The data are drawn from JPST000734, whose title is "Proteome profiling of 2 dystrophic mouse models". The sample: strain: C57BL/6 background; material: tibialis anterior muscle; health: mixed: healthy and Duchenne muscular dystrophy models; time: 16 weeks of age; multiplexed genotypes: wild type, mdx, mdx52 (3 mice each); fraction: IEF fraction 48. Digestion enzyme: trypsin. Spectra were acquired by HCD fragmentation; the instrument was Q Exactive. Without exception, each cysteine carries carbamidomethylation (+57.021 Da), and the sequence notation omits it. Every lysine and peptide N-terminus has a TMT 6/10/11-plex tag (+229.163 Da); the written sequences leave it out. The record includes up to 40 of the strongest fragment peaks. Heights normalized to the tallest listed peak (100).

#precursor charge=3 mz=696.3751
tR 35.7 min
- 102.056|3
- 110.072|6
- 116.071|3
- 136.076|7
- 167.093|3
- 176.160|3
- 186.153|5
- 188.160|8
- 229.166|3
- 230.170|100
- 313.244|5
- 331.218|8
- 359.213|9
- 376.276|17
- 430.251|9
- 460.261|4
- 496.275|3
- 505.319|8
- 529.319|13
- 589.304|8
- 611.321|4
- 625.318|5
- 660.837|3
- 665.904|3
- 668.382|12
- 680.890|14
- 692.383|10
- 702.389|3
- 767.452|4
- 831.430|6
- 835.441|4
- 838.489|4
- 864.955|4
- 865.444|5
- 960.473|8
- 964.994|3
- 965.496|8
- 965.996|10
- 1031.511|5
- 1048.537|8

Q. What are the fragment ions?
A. 376.276 = y1 +K; 505.319 = y2 +E; 668.382 = y3 +Y; 767.452 = y4 +V; 838.489 = y5 +A; 864.955 = y12++; 359.213 = b1 +E; 430.251 = b2 +A; 529.319 = b3 +V; 692.383 = b4 +Y; 835.441 = b5 +E[Methyl]; 496.275 = b6++ +R; 625.318 = b8++ +EE; 660.837 = b9++ +A; 331.218 = a1; 102.056 = imm(E); 136.076 = imm(Y); 230.170 = cleaved tag

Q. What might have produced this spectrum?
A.
* EAVYE[Methyl]REEAVYEK - 85%